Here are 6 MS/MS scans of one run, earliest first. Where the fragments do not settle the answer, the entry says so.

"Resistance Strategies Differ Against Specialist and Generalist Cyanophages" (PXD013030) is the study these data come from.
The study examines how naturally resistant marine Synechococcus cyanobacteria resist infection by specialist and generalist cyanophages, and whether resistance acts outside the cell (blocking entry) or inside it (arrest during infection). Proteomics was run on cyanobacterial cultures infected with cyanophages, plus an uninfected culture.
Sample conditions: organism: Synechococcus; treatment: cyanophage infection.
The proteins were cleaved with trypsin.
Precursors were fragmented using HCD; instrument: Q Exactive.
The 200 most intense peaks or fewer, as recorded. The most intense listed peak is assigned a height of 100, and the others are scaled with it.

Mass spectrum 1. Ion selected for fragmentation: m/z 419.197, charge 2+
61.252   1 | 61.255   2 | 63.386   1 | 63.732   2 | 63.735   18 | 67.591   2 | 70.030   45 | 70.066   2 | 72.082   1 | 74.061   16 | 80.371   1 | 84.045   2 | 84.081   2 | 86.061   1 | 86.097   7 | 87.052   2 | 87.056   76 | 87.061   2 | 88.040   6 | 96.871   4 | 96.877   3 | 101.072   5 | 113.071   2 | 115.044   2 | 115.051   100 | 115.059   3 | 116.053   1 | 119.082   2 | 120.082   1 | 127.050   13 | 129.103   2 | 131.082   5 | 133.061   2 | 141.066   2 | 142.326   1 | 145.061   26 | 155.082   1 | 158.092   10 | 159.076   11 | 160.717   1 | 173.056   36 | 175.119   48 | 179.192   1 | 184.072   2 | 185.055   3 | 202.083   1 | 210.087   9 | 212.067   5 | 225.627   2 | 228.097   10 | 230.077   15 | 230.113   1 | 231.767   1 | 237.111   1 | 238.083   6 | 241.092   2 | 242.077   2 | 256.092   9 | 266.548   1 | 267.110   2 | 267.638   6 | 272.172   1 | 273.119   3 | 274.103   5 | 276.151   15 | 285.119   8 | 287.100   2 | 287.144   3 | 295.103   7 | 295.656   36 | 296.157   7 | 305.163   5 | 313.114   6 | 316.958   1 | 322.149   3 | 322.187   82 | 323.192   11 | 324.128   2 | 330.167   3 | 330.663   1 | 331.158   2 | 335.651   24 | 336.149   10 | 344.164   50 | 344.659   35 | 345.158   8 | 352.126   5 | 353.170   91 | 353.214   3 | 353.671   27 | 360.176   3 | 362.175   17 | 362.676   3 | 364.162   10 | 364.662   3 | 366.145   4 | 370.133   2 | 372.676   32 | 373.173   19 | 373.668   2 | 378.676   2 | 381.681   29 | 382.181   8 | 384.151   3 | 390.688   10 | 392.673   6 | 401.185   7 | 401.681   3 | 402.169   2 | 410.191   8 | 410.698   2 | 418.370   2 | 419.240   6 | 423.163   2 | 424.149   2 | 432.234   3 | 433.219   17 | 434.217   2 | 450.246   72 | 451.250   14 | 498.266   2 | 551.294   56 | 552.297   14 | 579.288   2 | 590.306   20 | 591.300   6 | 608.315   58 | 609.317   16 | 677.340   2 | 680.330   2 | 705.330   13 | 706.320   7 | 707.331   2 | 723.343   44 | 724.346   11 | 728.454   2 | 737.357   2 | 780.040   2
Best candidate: not identified

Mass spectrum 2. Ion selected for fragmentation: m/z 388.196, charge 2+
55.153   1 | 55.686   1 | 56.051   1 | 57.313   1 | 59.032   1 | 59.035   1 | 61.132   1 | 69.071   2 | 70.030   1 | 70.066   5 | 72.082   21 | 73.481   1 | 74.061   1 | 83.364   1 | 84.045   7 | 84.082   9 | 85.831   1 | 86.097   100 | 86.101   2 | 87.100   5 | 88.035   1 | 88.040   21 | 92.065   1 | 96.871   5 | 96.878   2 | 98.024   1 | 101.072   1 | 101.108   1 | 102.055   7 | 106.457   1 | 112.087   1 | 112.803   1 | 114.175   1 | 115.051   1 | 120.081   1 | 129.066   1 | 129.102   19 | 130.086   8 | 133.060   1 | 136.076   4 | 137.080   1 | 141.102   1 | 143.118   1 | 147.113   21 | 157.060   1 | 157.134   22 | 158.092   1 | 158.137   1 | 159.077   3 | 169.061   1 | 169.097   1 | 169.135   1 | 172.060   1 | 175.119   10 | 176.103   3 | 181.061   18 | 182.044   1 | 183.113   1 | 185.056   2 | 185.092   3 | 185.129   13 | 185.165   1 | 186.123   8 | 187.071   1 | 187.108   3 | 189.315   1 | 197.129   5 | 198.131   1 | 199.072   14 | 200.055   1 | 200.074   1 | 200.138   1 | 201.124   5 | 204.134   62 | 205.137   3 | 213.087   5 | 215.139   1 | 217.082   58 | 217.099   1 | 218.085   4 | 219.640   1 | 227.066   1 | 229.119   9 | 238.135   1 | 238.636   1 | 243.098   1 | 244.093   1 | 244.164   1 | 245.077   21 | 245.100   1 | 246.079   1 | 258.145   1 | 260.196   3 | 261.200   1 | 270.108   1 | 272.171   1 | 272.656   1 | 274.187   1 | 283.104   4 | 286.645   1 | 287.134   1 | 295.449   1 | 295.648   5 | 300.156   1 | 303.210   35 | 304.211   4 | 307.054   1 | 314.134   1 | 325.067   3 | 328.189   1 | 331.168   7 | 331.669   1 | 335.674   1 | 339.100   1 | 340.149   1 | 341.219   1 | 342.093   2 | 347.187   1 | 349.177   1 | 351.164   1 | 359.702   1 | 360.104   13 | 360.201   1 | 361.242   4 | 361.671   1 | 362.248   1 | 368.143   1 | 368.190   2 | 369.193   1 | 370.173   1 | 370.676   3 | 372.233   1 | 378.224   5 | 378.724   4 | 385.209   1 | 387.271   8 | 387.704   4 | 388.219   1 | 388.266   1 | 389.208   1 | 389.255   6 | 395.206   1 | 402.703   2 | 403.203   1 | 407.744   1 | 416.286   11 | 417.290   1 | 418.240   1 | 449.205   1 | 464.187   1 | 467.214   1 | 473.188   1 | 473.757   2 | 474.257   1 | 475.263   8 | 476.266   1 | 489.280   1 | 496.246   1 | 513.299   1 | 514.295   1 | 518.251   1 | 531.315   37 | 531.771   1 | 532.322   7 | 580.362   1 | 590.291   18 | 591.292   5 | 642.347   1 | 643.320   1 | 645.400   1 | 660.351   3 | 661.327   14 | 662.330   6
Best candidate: unassigned

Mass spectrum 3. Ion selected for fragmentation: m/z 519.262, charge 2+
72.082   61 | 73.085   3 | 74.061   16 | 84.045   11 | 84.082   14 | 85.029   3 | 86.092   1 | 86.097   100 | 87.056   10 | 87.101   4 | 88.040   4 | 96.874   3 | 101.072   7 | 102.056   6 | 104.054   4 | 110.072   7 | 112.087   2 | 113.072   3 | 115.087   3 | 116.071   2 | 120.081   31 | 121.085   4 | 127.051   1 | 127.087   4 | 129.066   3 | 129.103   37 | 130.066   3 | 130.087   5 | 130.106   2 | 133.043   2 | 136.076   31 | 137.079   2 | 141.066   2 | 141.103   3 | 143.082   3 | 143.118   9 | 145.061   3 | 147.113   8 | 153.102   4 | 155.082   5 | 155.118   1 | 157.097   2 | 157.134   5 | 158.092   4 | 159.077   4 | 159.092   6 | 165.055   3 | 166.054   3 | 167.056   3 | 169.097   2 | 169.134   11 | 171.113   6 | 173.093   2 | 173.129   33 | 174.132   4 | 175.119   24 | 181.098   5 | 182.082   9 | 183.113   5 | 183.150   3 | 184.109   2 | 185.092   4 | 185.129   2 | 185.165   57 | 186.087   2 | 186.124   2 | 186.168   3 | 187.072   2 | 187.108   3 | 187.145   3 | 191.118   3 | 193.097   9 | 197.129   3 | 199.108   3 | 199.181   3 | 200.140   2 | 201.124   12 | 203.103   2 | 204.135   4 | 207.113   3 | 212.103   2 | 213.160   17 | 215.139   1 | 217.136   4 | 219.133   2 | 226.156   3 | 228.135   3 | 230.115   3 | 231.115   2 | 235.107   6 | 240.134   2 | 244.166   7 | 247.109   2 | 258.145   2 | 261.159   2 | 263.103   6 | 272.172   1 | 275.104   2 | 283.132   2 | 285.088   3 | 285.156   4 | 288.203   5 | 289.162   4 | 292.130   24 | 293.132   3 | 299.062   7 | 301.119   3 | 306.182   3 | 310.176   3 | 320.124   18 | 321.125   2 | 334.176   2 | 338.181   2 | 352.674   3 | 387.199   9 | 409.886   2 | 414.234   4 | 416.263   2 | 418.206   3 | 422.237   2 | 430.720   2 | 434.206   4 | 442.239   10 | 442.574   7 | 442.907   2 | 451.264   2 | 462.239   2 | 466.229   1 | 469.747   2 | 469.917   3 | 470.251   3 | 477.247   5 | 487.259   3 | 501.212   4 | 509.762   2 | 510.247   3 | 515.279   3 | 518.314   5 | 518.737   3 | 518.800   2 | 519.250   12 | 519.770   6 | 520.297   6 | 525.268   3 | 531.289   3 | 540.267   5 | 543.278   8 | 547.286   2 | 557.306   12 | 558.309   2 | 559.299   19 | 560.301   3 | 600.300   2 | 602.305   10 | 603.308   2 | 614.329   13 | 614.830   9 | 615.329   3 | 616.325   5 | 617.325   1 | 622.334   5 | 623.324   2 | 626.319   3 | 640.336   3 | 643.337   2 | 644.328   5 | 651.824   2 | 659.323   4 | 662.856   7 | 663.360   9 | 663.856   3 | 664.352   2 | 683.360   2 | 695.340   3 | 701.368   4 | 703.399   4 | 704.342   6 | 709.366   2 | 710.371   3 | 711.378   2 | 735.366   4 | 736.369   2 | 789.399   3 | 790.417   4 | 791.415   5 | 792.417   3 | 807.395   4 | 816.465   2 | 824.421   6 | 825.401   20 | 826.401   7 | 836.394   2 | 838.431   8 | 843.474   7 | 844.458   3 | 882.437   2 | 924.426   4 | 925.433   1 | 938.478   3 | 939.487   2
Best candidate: LGYM[+15.9949]GLPDR
Assignment confidence: tentative, 60%
Assignments: 86.097 (immonium L/I), 87.101 (immonium L/I M+1), 88.040 (immonium D), 104.054 (immonium M), 112.087 (immonium R-NH3), 136.076 (immonium Y), 137.079 (immonium Y M+1), 143.118 (a2), 153.102 (b2-H2O), 158.092 (y1-NH3), 171.113 (b2), 175.119 (y1), 306.182 (a3), 334.176 (b3), 352.674 (y6^2+), 387.199 (y3), 434.206 (y7^2+), 487.259 (parent-CH4SO^2+), 557.306 (y5), 558.309 (y5 M+1), 704.342 (y6), 924.426 (y8), 925.433 (y8 M+1)

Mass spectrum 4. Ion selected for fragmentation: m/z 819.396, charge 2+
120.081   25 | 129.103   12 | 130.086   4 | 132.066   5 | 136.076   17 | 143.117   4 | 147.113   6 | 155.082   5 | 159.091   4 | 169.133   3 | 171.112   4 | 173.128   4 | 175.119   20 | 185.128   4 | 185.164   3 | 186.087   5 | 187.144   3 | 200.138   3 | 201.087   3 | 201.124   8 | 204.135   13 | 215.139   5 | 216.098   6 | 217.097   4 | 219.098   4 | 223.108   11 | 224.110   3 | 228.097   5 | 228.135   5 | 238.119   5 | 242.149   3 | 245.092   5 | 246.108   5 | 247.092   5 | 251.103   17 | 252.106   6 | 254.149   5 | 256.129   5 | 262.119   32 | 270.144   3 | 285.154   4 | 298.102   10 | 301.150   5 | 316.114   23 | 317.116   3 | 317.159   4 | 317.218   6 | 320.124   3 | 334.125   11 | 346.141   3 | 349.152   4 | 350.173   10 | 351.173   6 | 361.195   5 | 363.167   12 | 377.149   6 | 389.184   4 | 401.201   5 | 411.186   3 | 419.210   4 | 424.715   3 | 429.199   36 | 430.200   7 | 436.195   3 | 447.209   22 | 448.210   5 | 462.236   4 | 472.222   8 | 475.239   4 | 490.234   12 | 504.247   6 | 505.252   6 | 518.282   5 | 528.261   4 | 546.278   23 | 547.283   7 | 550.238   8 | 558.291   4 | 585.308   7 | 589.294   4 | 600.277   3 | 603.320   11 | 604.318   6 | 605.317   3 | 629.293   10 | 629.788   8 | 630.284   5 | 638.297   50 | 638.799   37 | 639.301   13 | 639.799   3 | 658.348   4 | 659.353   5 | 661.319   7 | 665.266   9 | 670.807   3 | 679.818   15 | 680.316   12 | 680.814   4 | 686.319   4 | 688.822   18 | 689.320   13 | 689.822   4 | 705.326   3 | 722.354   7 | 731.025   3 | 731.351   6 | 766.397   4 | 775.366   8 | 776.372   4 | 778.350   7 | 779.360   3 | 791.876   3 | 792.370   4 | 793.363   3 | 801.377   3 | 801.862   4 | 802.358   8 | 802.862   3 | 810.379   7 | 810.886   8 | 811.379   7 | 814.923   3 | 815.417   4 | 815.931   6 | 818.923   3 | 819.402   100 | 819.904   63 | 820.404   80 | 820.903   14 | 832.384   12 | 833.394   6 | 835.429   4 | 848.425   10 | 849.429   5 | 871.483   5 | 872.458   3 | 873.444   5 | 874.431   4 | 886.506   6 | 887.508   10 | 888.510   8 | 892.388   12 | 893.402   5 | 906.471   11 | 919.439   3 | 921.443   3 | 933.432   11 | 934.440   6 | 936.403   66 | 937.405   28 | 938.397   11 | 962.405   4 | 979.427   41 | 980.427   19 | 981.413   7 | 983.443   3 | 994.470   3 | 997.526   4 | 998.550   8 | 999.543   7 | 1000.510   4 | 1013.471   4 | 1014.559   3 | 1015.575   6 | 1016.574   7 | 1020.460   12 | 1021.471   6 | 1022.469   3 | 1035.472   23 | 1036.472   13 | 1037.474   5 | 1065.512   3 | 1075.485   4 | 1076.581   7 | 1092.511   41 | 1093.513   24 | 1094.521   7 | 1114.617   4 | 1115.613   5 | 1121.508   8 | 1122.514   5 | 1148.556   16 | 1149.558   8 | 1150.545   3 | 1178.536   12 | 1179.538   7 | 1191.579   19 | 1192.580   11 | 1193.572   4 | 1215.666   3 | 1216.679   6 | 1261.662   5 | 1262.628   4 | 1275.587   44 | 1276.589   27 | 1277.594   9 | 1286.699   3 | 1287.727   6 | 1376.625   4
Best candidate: TSGMLIVPC[+57.0215]SMGTAGR
Assignment confidence: good, 90%
Bond coverage: 6 of 15
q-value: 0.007
Assignments: 175.119 (y1), 228.097 (b3-H2O), 246.108 (b3), 349.152 (a4), 377.149 (b4), 462.236 (a5), 472.222 (b5-H2O), 490.234 (b5), 585.308 (b6-H2O), 603.320 (b6), 604.318 (b6 M+1), 605.317 (b6 M+2), 810.886 (parent-NH3^2+), 936.403 (y9), 937.405 (y9 M+1), 1035.472 (y10), 1036.472 (y10 M+1), 1037.474 (y10 M+2), 1148.556 (y11), 1149.558 (y11 M+1)
Further peaks fit a co-eluting peptide: FNTPGTSTGNWNWR (2+, m/z 819.38): 262.119 (b2), 363.167 (b3), 475.239 (y3), 661.319 (y4), 705.326 (b7), 775.366 (y5), 832.384 (y6), 933.432 (y7), 1020.460 (y8), 1121.508 (y9), 1178.536 (y10), 1275.587 (y11)

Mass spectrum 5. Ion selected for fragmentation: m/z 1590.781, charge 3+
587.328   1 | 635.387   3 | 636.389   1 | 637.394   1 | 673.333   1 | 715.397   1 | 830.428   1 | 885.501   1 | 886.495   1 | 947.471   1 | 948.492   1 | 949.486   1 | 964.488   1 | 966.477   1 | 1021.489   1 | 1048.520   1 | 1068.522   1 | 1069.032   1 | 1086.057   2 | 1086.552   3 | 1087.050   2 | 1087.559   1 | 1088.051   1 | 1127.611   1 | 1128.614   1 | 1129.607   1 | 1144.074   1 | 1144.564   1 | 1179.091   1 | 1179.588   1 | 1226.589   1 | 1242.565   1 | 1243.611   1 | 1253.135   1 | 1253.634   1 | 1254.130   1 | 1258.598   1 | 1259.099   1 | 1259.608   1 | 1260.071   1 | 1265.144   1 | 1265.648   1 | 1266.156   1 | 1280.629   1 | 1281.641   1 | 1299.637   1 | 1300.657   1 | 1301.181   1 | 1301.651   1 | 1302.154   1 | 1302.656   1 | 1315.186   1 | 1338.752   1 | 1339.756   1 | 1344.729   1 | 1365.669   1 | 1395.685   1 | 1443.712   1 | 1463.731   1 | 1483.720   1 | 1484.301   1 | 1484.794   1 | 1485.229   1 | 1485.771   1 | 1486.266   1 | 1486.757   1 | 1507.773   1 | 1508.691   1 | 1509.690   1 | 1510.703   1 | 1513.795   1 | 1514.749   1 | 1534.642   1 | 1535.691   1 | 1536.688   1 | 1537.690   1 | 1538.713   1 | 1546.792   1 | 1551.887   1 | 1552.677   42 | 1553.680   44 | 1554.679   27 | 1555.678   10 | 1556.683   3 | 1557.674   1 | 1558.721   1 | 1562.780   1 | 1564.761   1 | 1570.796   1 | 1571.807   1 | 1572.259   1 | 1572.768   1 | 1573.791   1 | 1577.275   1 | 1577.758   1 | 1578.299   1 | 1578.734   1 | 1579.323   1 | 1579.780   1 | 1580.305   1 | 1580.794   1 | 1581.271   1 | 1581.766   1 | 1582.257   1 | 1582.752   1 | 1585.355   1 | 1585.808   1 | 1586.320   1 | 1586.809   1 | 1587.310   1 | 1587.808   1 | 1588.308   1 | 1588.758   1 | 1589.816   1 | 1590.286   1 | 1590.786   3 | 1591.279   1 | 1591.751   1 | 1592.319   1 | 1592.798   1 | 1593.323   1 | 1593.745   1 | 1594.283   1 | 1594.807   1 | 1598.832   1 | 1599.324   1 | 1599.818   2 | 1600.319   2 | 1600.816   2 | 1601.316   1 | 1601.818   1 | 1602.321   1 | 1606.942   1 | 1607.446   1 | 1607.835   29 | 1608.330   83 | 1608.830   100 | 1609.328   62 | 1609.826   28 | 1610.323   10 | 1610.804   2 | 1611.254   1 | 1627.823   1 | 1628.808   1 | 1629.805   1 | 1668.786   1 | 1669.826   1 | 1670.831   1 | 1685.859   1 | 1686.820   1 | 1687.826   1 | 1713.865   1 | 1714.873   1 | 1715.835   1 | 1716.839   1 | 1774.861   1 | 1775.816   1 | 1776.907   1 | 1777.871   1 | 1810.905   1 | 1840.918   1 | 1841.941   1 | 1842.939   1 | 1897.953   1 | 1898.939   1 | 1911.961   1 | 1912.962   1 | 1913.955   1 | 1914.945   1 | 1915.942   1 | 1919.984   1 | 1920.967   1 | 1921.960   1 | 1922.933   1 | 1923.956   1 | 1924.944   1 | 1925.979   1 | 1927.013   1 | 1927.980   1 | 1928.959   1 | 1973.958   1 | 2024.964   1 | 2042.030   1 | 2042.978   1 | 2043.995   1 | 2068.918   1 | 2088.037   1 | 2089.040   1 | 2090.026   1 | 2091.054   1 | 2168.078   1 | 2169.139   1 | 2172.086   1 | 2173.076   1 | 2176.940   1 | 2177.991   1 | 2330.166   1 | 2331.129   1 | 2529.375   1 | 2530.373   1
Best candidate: no reliable match

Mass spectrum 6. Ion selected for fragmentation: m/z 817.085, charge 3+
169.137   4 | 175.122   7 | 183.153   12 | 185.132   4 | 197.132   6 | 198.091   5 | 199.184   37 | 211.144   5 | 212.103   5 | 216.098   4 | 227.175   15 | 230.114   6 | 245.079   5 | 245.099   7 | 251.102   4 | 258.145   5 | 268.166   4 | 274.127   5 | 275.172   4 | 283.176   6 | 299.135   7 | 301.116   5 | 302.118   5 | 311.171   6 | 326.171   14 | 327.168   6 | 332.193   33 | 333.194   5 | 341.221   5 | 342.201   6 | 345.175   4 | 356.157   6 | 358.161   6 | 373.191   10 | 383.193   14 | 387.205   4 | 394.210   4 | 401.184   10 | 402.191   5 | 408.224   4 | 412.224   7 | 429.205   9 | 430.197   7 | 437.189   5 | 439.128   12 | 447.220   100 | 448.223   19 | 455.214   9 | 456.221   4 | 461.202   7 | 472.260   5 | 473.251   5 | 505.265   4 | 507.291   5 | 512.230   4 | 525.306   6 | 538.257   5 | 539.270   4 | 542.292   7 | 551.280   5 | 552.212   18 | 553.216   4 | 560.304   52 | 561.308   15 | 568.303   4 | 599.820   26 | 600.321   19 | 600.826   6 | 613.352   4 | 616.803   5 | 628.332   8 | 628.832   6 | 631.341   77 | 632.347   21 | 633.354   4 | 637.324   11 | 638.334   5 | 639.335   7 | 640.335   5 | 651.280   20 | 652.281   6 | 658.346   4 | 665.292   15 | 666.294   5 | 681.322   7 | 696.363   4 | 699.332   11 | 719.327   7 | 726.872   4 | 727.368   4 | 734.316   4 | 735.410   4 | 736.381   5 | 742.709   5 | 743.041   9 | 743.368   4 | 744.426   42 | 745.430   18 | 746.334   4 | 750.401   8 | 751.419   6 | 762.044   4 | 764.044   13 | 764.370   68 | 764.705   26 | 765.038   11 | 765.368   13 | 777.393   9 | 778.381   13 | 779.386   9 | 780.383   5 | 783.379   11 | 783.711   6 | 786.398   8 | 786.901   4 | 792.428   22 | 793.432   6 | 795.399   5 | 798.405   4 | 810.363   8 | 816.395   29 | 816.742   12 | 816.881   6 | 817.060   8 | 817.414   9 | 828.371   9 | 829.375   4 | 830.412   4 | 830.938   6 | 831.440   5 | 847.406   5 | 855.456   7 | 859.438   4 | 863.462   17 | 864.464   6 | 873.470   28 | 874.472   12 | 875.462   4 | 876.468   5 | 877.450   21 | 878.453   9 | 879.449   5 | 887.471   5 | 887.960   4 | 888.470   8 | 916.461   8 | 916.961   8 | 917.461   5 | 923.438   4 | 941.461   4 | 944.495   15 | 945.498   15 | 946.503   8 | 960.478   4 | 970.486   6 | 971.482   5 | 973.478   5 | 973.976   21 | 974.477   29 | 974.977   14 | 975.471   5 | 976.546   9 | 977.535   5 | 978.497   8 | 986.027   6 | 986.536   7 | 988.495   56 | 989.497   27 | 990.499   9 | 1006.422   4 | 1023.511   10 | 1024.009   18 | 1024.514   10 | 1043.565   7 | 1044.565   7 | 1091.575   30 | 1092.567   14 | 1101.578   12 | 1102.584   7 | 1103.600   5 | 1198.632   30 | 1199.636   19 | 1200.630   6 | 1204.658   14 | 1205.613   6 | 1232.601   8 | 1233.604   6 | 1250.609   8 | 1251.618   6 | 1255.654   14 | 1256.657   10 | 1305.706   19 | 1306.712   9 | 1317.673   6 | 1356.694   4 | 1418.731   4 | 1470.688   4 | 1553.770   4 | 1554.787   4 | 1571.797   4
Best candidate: unassigned